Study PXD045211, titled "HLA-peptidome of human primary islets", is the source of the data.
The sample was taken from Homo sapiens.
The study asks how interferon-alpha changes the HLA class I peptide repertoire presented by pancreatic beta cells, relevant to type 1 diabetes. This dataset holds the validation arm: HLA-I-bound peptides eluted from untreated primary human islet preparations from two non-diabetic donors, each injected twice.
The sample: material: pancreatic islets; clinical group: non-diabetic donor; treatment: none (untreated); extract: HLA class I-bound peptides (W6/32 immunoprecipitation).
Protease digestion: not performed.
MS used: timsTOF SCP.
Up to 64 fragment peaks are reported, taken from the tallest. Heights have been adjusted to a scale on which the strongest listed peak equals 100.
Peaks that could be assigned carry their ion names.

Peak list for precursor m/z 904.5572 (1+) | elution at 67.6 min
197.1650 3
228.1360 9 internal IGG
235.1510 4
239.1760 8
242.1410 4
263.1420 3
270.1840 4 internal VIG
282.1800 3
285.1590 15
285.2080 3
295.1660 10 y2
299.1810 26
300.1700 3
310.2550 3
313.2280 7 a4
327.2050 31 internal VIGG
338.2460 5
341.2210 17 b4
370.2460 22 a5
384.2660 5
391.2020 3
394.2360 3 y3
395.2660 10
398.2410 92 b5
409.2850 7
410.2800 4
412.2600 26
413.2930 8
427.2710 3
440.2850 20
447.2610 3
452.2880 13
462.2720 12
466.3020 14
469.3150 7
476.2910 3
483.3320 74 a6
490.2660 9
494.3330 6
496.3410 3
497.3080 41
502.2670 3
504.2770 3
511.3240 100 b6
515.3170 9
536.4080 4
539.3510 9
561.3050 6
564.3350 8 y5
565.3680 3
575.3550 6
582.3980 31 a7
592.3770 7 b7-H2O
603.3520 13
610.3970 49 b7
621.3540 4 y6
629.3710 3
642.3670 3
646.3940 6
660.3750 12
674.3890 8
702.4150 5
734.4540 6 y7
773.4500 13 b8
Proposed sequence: AVIGGLVYL, probability 0.98
Mods: none; Monoisotopic mass: 903.5430 Da; Precursor error: +7.7 ppm; Intensity explained: 57%; Cleavages seen: 7 of 8; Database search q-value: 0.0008; Source protein: Dolichyl-diphosphooligosaccharide--protein glycosyltransferase subunit MAGT1 (MAGT1, Q9H0U3); Taxon: Homo sapiens; Neutral mass: 903.550 Da; Order not fixed by the main ion series: A1-V2